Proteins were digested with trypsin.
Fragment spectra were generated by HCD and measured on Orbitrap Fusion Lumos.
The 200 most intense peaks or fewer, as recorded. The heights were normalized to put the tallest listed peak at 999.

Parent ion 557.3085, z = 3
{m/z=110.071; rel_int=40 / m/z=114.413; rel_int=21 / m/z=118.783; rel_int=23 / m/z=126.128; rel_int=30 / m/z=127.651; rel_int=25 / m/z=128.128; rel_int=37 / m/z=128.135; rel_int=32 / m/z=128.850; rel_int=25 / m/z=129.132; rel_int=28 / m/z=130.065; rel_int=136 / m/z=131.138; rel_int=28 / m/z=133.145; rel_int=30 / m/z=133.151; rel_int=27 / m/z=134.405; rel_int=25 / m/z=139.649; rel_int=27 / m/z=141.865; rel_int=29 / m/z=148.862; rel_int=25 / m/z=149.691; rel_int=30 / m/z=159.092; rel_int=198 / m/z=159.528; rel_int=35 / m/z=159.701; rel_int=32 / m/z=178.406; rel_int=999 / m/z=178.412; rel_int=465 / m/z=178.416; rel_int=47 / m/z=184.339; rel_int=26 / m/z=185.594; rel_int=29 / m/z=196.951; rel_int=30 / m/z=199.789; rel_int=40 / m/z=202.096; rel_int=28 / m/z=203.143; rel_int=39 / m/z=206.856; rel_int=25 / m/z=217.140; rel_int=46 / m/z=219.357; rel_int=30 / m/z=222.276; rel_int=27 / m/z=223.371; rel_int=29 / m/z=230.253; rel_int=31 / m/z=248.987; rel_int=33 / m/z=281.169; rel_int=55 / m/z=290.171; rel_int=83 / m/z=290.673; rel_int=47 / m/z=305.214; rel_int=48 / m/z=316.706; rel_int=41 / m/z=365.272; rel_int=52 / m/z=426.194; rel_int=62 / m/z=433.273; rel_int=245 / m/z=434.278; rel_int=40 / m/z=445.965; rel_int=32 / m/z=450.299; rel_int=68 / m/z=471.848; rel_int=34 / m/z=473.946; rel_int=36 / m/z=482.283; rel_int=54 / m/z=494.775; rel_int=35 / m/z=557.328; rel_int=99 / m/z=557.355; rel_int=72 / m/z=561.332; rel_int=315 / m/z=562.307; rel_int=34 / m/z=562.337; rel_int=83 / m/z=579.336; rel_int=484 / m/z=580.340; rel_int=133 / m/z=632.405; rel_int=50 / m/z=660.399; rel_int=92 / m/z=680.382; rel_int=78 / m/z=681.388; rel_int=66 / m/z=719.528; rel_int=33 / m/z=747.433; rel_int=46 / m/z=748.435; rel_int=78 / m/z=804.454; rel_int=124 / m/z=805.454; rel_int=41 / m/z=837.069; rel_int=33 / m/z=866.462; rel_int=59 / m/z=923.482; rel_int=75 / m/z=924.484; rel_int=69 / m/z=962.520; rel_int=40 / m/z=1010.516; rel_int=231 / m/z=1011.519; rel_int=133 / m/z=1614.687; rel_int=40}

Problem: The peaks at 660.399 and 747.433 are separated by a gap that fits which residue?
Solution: Here the gap is 87.034, a match for serine (S) with its residue mass of 87.032.

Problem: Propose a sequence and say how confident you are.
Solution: [TMTpro]-QQVSGWTPAHVR (near certain, 99%)

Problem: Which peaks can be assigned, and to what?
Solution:
- y4, 482.283
- y5, 579.336
- y5^2, 290.171
- y6, 680.382
- y7, 866.462
- y8, 923.482
- y9, 1010.516
- b1, 433.273
- b2, 561.332
- b3, 660.399
- b4, 747.433
- b5, 804.454
- y5-NH3, 562.307
- a3, 632.405
- imm. H, 110.071
- imm. W, 159.092
- tag ion, 305.214
- reporter ion, 126.128
- reporter ion, 128.128
- reporter ion, 128.135
- reporter ion, 129.132
- reporter ion, 131.138
- reporter ion, 133.145
- reporter ion, 133.151
- y5^2 13C, 290.673
- b1 13C, 434.278
- b2 13C, 562.337
- y5 13C, 580.340
- y6 13C, 681.388
- b5 13C, 805.454
- y8 13C, 924.484
- y9 13C, 1011.519